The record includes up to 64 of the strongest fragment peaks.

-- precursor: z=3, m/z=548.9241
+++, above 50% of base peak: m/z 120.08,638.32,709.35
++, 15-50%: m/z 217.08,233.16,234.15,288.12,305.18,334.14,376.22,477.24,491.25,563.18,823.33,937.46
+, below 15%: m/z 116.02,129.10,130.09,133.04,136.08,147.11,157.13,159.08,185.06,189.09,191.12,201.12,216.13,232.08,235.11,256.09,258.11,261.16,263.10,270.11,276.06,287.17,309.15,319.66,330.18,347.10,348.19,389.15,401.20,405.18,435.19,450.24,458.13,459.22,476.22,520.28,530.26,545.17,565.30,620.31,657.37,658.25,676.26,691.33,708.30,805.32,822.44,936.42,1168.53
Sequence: FLSEAC[Carbamidomethyl]DLAFDAASK
Chance of being right: 99%
Not ruled out: n/a
Mods: carbamidomethylation on C6 | Chemical formula: C72H109N17O25S | Theoretical neutral mass: 1643.7501 Da | Error: +0.2 ppm | Bond coverage: 12 of 14 | Residues the ladder does not order: F1-L2, A5-C6
Fragment matches:
- Imm-F, 120.08
- y1-H2O, 129.10
- y1-NH3, 130.09
- Imm-C(cam), 133.04
- y1, 147.11
- int AS, 159.08
- int SE-CO, 189.09
- int LS, 201.12
- y2-H2O, 216.13
- int SE, 217.08
- int AC[Carbamidomethyl], 232.08
- a2, 233.16
- y2, 234.15
- int FD-CO, 235.11
- int DAA, 258.11
- b2, 261.16
- int FD, 263.10
- int SEA-H2O, 270.11
- int C[Carbamidomethyl]D, 276.06
- y3-H2O, 287.17
- int SEA, 288.12
- y3, 305.18
- y6++, 319.66
- b3-H2O, 330.18
- int AFD, 334.14
- int AC[Carbamidomethyl]D, 347.10
- b3, 348.19
- y4, 376.22
- int C[Carbamidomethyl]DL, 389.15
- int LSEA, 401.20
- int AFDA, 405.18
- b4-H2O, 459.22
- b4, 477.24
- y5, 491.25
- b5-H2O, 530.26
- y6-H2O, 620.31
- y6, 638.32
- b6, 708.30
- y7, 709.35
- b7-H2O, 805.32
- y8, 822.44
- b7, 823.33
- b8, 936.42
- y9, 937.46
- y11, 1168.53

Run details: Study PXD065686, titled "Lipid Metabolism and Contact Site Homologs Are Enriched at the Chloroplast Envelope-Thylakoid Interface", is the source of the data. Organism of origin: Lathyrus oleraceus. Conditions of this sample: material: chloroplast membrane fraction; extract: sucrose gradient membrane fraction, in-gel tryptic digest. Proteolytic enzyme: trypsin. Acquisition was done on Orbitrap Eclipse.